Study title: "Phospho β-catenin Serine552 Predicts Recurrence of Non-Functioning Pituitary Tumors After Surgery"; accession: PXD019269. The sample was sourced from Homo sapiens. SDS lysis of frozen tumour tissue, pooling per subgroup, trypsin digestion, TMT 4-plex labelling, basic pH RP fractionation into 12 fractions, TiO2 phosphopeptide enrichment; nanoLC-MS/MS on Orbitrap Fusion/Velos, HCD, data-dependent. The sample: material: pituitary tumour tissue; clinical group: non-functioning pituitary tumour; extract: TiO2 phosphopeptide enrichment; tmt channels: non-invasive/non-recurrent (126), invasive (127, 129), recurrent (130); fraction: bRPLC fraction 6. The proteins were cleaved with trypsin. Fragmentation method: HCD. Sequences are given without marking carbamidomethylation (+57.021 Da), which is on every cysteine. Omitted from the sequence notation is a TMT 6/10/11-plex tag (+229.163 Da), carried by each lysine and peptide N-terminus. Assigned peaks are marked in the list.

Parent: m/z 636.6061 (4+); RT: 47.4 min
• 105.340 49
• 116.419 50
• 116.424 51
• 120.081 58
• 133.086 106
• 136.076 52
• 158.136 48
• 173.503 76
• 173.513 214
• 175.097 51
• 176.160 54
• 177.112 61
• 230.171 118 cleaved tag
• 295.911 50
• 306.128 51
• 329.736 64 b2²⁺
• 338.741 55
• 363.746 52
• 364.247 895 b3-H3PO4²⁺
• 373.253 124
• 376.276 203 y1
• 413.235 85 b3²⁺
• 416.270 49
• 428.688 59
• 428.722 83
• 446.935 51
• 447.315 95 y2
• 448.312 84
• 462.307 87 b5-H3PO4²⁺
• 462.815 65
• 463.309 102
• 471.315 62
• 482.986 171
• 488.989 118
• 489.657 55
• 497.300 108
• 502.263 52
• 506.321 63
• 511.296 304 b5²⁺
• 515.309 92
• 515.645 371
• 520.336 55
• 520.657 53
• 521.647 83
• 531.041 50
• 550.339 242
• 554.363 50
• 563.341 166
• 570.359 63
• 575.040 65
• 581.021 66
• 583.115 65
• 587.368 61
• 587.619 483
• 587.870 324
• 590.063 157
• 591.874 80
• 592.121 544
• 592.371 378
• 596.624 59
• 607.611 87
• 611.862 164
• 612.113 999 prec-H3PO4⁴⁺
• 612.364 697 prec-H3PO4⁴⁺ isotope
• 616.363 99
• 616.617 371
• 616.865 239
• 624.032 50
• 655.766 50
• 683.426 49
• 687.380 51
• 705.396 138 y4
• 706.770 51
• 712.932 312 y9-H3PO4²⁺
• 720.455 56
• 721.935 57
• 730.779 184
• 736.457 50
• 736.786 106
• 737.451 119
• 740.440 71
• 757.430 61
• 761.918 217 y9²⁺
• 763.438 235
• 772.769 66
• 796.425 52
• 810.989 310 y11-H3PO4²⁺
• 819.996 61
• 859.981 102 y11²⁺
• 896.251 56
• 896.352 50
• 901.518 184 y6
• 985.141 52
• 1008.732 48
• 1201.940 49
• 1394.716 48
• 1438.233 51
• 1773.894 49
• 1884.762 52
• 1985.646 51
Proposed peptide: AKS[+79.9663]PVPKS[+79.9663]PVEEAK (confident)
Modifications: phosphorylation on S3 and phosphorylation on S8; Formula: C97[13C]16H193N21[15N]4O35P2; Mass error: -1.2 ppm; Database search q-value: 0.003; Source protein: Neurofilament medium polypeptide (NEFM, P07197); Taxon: Homo sapiens